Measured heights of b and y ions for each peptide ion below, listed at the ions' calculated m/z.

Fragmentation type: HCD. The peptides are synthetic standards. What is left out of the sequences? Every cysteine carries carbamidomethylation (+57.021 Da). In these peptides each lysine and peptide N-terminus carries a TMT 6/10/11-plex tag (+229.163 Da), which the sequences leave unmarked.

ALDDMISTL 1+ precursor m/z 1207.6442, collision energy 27
m/z 301.207, height 100, ion b1;
m/z 414.291, height 130, ion b2;
m/z 529.318, height 440, ion b3;
m/z 644.345, height 710, ion b4;
m/z 775.386, height 620, ion b5;
m/z 888.470, height 1000, ion b6;
m/z 907.444, height 10, ion y8;
m/z 975.502, height 410, ion b7;
m/z 1076.550, height 280, ion b8

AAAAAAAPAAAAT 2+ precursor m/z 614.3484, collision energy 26
m/z 120.066, height 10, ion y1;
m/z 191.103, height 30, ion y2;
m/z 333.177, height 10, ion y4;
m/z 443.282, height 10, ion b3;
m/z 501.267, height 110, ion y6;
m/z 514.319, height 30, ion b4;
m/z 572.304, height 20, ion y7;
m/z 585.356, height 70, ion b5;
m/z 656.393, height 210, ion b6;
m/z 727.430, height 1000, ion b7;
m/z 895.520, height 50, ion b9;
m/z 966.557, height 70, ion b10;
m/z 1037.594, height 60, ion b11

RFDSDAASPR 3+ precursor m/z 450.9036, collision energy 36
m/z 175.119, height 240, ion y1;
m/z 193.639, height 70, ion b1 2+;
m/z 272.172, height 130, ion y2;
m/z 324.687, height 1000, ion b3 2+;
m/z 359.204, height 240, ion y3;
m/z 368.203, height 50, ion b4 2+;
m/z 386.271, height 20, ion b1;
m/z 425.716, height 720, ion b5 2+;
m/z 430.241, height 290, ion y4;
m/z 461.235, height 200, ion b6 2+;
m/z 496.754, height 210, ion b7 2+;
m/z 501.278, height 510, ion y5;
m/z 540.270, height 200, ion b8 2+;
m/z 588.796, height 20, ion b9 2+;
m/z 616.305, height 110, ion y6;
m/z 703.337, height 300, ion y7;
m/z 818.364, height 20, ion y8;
m/z 850.426, height 30, ion b5;
m/z 921.463, height 30, ion b6;
m/z 965.432, height 20, ion y9;
m/z 992.500, height 20, ion b7

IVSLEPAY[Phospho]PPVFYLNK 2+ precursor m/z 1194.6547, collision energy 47
m/z 343.254, height 1000, ion b1;
m/z 376.276, height 210, ion y1;
m/z 442.323, height 570, ion b2;
m/z 490.319, height 200, ion y2;
m/z 529.355, height 730, ion b3;
m/z 603.403, height 110, ion y3;
m/z 642.439, height 170, ion b4;
m/z 766.466, height 60, ion y4;
m/z 771.481, height 250, ion b5;
m/z 868.534, height 50, ion b6;
m/z 913.534, height 50, ion y5;
m/z 939.571, height 40, ion b7;
m/z 1109.656, height 20, ion y7;
m/z 1206.708, height 30, ion y8

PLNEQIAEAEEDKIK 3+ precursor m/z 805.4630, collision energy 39
m/z 327.223, height 100, ion b1;
m/z 376.276, height 890, ion y1;
m/z 423.812, height 350, ion y3 2+;
m/z 440.307, height 620, ion b2;
m/z 481.326, height 60, ion y4 2+;
m/z 489.360, height 350, ion y2;
m/z 545.847, height 50, ion y5 2+;
m/z 554.350, height 660, ion b3;
m/z 610.369, height 40, ion y6 2+;
m/z 645.887, height 40, ion y7 2+;
m/z 683.393, height 720, ion b4;
m/z 745.927, height 30, ion y9 2+;
m/z 811.451, height 1000, ion b5;
m/z 846.618, height 320, ion y3;
m/z 924.535, height 280, ion b6;
m/z 961.645, height 80, ion y4;
m/z 995.572, height 180, ion b7;
m/z 1090.687, height 70, ion y5;
m/z 1124.615, height 170, ion b8;
m/z 1195.652, height 60, ion b9;
m/z 1219.730, height 70, ion y6;
m/z 1290.767, height 100, ion y7;
m/z 1324.695, height 40, ion b10;
m/z 1419.810, height 60, ion y8;
m/z 1453.737, height 40, ion b11;
m/z 1490.847, height 100, ion y9;
m/z 1568.764, height 80, ion b12;
m/z 1603.931, height 40, ion y10